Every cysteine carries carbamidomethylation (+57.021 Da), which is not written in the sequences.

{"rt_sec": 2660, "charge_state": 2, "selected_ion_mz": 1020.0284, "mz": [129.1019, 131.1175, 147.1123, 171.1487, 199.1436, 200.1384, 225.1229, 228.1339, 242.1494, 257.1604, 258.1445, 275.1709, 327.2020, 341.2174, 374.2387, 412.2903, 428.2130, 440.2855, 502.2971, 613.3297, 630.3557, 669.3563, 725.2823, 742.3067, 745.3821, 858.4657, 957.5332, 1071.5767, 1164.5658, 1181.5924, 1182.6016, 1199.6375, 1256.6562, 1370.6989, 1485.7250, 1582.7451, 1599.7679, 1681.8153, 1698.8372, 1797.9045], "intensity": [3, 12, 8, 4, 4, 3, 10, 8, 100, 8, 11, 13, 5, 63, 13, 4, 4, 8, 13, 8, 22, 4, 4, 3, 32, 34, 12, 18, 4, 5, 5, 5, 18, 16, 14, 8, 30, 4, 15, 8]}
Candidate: IQVVNDNGQNVLDQQVQK [99%]
Formula: C85H143N27O31
Calculated mass: 2038.0443 Da
Precursor error: -1.0 ppm
Bonds covered: 16 of 17
Measured neutral mass: 2038.042 Da
Residues the ladder does not order: I1-Q2
Interpreted peaks: 129.1019 (y1-H2O); 147.1123 (y1); 171.1487 (int VV-CO); 199.1436 (int VV); 200.1384 (int QV-CO); 225.1229 (b2-NH3); 228.1339 (int QV); 242.1494 (b2); 257.1604 (y2-H2O); 258.1445 (y2-NH3); 275.1709 (y2); 327.2020 (int QVV); 341.2174 (b3); 374.2387 (y3); 412.2903 (a4); 428.2130 (int VVND); 440.2855 (b4); 502.2971 (y4); 613.3297 (y5-NH3); 630.3557 (y5); 669.3563 (b6); 745.3821 (y6); 858.4657 (y7); 957.5332 (y8); 1071.5767 (y9); 1164.5658 (b11-NH3); 1181.5924 (b11); 1182.6016 (y10-NH3); 1199.6375 (y10); 1256.6562 (y11); 1370.6989 (y12); 1485.7250 (y13); 1582.7451 (y14-NH3); 1599.7679 (y14); 1681.8153 (y15-NH3); 1698.8372 (y15); 1797.9045 (y16)

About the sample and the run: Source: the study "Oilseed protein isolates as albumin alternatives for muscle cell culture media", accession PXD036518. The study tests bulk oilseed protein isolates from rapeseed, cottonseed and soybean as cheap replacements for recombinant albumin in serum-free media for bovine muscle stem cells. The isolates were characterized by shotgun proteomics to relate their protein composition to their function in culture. Sample conditions: organism: Brassica napus; material: rapeseed protein isolate; extract: alkaline extraction, acid precipitation, soluble at pH 7.2, ultrafiltration 3 kDa. For digestion, trypsin was used. The peptide ions were fragmented by HCD; the mass spectrometer was Orbitrap Exploris 480.